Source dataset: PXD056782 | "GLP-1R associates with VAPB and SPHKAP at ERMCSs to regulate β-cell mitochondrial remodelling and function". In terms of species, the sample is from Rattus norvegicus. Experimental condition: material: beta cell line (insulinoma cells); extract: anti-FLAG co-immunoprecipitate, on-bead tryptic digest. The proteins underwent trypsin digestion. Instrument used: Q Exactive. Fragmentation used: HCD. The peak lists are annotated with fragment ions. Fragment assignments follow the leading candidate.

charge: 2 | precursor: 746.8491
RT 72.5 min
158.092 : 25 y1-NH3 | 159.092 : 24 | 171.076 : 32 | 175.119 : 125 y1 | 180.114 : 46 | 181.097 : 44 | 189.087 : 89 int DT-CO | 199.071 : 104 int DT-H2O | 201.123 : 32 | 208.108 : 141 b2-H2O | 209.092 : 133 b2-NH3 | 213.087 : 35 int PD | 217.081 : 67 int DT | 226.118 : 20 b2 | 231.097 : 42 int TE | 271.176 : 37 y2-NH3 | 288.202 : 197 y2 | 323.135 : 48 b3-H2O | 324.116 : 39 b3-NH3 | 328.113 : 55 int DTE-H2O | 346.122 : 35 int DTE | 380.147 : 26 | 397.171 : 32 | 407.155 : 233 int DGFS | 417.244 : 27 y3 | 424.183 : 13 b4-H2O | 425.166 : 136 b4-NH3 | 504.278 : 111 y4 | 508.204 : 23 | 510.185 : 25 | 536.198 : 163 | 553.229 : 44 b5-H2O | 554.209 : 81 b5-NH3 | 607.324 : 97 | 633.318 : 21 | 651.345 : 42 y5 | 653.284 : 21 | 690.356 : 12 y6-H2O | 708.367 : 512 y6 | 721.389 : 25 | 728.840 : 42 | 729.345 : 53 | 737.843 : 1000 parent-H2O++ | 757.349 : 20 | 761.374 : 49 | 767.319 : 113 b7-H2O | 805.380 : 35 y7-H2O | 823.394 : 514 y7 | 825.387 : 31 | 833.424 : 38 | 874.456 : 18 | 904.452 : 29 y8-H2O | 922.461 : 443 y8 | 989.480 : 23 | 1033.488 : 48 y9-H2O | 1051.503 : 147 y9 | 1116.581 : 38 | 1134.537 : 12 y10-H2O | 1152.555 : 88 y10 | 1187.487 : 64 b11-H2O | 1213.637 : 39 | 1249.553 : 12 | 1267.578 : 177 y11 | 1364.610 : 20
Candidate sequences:
1) QPDTEVDGFSELR | 99%
PTMs: none
Precursor mass error: -0.3 ppm
Backbone bonds with an ion: 11 of 12
Organism: Rattus norvegicus